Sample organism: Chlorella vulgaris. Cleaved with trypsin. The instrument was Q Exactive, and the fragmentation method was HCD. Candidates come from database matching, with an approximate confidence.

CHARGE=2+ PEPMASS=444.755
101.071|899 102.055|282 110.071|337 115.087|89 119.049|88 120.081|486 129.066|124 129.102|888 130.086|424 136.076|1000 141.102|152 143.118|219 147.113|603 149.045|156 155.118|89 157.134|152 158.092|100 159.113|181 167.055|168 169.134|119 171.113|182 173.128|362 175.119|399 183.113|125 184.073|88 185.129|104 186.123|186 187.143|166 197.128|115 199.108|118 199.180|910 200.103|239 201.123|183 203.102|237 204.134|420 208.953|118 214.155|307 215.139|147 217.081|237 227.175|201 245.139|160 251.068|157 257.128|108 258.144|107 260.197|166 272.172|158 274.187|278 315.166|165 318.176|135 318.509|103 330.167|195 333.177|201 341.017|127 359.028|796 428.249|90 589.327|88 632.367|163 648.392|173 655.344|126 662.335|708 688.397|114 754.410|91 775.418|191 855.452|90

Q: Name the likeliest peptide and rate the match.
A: LLSELEGK
Probability correct: 0.98

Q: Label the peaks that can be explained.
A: {"199.180": "a2", "129.102": "y1-H2O", "662.335": "y6", "147.113": "y1", "130.086": "y1-NH3", "204.134": "y2", "102.055": "imm(E)", "333.177": "y3", "227.175": "b2", "330.167": "int(LSE)", "775.418": "y7", "186.123": "y2-H2O", "315.166": "y3-H2O", "428.249": "y4-H2O"}

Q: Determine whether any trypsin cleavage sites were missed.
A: Missed sites: 0.

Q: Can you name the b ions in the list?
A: b2.